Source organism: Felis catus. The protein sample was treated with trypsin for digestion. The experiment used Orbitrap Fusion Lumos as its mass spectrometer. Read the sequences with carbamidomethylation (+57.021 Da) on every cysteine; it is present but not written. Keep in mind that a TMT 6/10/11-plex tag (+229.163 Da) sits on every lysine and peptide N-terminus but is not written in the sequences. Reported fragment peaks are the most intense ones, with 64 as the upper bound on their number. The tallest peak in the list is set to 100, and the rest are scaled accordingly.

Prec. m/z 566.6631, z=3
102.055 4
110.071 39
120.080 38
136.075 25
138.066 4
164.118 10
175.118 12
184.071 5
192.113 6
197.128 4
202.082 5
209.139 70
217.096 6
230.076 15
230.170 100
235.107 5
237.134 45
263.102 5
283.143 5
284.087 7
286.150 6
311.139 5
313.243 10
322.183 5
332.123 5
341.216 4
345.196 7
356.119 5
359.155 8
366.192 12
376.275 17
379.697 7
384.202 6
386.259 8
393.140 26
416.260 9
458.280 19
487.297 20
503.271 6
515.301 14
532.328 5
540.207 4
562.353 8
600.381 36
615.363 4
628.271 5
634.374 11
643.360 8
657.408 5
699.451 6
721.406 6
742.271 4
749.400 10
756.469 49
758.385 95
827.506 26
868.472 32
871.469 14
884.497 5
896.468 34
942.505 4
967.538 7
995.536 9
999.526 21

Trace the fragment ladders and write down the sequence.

The precursor's neutral mass is 1696.967 Da, given m/z 566.6631 and charge 3+.

Reading from the C-terminal end, the y series starts at water plus a proton (19.018):
y1 175.118: +156.100 = R
y3 416.260: +241.142 = perhaps L/I + Q (order unknown)
y4 487.297: +71.037 = A
y5 600.381: +113.084 = L/I
y6 699.451: +99.070 = V
y7 756.469: +57.018 = G
y8 827.506: +71.037 = A
Beyond the last y ion, up to the whole peptide (MH+): 870.47 = unidentified residues

b series read N-terminus first; origin at a proton (1.007):
b1 345.196: +344.189 = D with the terminal +229.16
b2 458.280: +113.084 = L/I
b3 515.301: +57.021 = G
b4 643.360: +128.059 = Q
b5 758.385: +115.025 = D
b6 871.469: +113.084 = L/I
b7 942.505: +71.036 = A
b8 999.526: +57.021 = G

So far the sequence reads DLGQDLAGVLA[gap 241.142]R, with masses in place of the unread parts. Read L as L or I.

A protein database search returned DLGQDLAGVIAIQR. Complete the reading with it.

241.142 = IQ (calculated 241.143)
Whole peptide: calculated 1696.967 Da, measured 1696.967.

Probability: 99%
Ions assigned: 175.118 [y1], 230.170 [whole tag], 286.150 [y2-NH3], 341.216 [int(LAGV)], 345.196 [b1], 416.260 [y3], 458.280 [b2], 487.297 [y4], 515.301 [b3], 600.381 [y5], 615.363 [a4], 643.360 [b4], 699.451 [y6], 756.469 [y7], 758.385 [b5], 827.506 [y8], 871.469 [b6], 942.505 [b7], 999.526 [b8]